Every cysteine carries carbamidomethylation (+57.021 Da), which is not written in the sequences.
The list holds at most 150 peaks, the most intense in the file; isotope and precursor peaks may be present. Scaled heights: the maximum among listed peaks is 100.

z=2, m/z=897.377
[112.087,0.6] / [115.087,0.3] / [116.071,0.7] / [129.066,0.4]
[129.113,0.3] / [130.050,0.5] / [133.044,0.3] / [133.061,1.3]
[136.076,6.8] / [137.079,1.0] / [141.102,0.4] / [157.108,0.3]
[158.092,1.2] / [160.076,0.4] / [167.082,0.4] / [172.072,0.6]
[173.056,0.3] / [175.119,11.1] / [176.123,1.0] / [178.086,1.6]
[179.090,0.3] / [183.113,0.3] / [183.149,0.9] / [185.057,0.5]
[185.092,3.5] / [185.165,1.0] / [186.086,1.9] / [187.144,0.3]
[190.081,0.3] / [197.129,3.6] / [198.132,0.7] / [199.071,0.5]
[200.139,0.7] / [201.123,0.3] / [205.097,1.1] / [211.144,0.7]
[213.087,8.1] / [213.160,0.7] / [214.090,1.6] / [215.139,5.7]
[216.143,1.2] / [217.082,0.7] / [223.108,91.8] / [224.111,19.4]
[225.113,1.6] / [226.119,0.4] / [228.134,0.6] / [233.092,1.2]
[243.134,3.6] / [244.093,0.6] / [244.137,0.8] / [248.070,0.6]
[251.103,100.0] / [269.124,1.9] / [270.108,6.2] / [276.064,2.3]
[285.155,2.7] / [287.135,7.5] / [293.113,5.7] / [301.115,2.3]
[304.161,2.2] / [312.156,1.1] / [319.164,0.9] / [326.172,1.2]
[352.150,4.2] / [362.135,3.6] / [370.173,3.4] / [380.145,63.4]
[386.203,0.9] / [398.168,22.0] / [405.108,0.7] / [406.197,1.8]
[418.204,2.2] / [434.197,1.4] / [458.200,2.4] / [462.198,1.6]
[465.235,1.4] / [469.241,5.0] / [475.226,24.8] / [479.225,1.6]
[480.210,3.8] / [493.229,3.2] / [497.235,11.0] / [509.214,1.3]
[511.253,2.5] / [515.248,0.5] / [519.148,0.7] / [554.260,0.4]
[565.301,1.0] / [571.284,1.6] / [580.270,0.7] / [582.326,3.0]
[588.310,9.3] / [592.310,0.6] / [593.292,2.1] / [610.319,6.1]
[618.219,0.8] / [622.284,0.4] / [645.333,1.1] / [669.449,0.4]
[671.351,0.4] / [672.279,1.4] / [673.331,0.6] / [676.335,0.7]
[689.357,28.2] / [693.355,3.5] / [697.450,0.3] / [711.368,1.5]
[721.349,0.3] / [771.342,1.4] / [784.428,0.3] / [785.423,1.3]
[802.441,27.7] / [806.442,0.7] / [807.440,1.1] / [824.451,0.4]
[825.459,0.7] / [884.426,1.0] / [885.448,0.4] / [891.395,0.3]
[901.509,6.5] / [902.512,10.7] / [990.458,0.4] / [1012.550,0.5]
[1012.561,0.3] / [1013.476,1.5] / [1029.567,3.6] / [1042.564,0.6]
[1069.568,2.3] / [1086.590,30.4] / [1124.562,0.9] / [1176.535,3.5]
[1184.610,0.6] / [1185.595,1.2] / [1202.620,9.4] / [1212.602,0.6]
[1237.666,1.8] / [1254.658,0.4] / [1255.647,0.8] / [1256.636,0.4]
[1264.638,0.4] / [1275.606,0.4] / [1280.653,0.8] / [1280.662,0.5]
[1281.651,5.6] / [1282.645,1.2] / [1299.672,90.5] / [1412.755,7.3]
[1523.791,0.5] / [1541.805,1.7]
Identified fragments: 112.087 imm. R-17, 129.113 imm. R, 133.044 imm. C(cam), 136.076 imm. Y, 137.079 imm. Y+i, 157.108 y1-18, 158.092 y1-17, 175.119 y1, 176.123 y1+i, 248.070 a2, 276.064 b2, 405.108 b3, 509.214 y4, 519.148 b4, 618.219 b5, 672.279 y5, 771.342 y6, 884.426 y7, 1013.476 y8, 1176.535 y9, 1275.606 y10
Shortlist:
#1 DCENVYELVYSSCR (90%)
PTMs: only the fixed ones | Chemical formula: C74H112N20O28S2 | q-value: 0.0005 | Order not shown by the fragments: D1-C2, S11-C13

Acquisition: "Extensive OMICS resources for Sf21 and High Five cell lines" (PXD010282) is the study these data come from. Species in the dataset: Spodoptera frugiperda and Trichoplusia ni. Sample conditions: strain: Sf21; material: cells; extract: tryptic peptides, high pH reversed-phase prefractionated; method: MaxQuant Andromeda peak list, HCD FTMS. The digest was prepared with trypsin. The peak lists were processed by MaxQuant, which moves fragments of known charge to their 1+ m/z.